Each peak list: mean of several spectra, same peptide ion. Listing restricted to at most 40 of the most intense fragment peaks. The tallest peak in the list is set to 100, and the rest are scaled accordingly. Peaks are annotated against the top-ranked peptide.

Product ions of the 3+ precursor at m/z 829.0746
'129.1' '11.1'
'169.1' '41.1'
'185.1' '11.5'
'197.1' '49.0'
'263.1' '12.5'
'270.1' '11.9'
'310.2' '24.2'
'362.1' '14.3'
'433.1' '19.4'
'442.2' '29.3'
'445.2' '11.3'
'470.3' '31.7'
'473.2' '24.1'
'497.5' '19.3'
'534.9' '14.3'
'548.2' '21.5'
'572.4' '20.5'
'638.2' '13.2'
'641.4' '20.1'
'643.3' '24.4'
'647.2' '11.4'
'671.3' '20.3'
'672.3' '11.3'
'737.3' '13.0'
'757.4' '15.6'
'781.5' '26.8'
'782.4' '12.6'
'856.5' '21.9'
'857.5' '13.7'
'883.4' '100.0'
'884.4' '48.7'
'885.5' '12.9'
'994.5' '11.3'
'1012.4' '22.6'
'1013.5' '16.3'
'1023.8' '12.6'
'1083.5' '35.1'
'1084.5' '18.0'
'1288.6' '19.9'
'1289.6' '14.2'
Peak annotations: 129.1 [y1-18] | 169.1 [a2] | 197.1 [b2] | 310.2 [b3] | 442.2 [y8^2] | 445.2 [a4] | 470.3 [y4] | 473.2 [b4] | 572.4 [b5] | 643.3 [b6] | 647.2 [y12-18^2] | 671.3 [y6] | 672.3 [y6 iso1] | 737.3 [b14^2] | 883.4 [y8] | 884.4 [y8 iso1] | 994.5 [y9-18] | 1012.4 [y9] | 1013.5 [y9 iso1] | 1083.5 [y10] | 1084.5 [y10 iso1]
ID: PVIYVAN[Deamidated]VTESDLAEPDSNSHVK
Confidence in the match: 55%
Next best: PVIYVANVTESDLAEPDSN[Deamidated]SHVK [45%]
Same sequence; the site is what is uncertain.

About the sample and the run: This one is from Zea mays. Fragment ions were generated by HCD. Fragment masses are of low resolution, good to about 0.5 m/z.